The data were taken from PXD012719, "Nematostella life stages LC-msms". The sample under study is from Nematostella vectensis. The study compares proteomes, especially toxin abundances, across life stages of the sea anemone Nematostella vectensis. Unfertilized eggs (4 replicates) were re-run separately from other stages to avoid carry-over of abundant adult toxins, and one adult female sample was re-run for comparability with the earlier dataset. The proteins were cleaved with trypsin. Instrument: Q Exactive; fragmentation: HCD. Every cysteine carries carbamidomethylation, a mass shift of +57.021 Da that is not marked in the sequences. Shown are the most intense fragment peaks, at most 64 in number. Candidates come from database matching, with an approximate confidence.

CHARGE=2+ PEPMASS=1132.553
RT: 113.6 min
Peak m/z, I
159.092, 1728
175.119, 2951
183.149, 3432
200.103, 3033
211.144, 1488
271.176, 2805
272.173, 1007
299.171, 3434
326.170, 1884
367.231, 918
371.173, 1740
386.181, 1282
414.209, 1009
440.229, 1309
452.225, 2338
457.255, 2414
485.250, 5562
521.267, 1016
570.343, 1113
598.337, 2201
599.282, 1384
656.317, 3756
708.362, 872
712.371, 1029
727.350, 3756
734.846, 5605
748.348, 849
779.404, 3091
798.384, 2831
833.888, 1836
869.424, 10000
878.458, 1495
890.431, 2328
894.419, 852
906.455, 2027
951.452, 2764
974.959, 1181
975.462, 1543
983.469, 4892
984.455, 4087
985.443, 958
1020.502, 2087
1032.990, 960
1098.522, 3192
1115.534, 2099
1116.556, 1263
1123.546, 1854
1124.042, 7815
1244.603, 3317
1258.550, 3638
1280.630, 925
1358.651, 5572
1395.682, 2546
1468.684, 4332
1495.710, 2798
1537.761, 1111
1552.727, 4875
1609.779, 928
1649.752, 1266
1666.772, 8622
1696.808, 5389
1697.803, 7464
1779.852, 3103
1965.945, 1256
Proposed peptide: AGAVWINGHNLFDAAAGFGGYR (very strong)
PTMs: none
Elemental formula: C104H146N30O28
Share of listed intensity explained: 67%
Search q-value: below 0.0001
Protein: Aldehyde dehydrogenase domain-containing protein (NEMVEDRAFT_v1g235302, A7SDD6)
Protein's organism: Nematostella vectensis
Precursor neutral mass: 2263.091 Da
Residues the ladder does not order: A1-A3, L11-F12, G17-F18, G19-Y21
Fragment annotation:
- immonium W, 159.092
- y1, 175.119
- b3, 200.103
- a4, 271.176
- b4, 299.171
- y4, 452.225
- a5, 457.255
- b5, 485.250
- a6, 570.343
- b6, 598.337
- y6, 656.317
- b7, 712.371
- y7, 727.350
- y14^2+, 748.348
- y8, 798.384
- y16^2+, 833.888
- y9, 869.424
- a9, 878.458
- y17^2+, 890.431
- b9, 906.455
- y18-17^2+, 974.959
- y18-17^2+ M+1, 975.462
- y18^2+, 983.469
- y10, 984.455
- b10, 1020.502
- y19^2+, 1032.990
- b11-17, 1116.556
- prec-18^2+, 1123.546
- prec-17^2+, 1124.042
- y12, 1244.603
- y13, 1358.651
- b13, 1395.682
- y14, 1495.710
- b15, 1537.761
- y15, 1552.727
- y16-17, 1649.752
- y16, 1666.772
- y17, 1779.852
- y18, 1965.945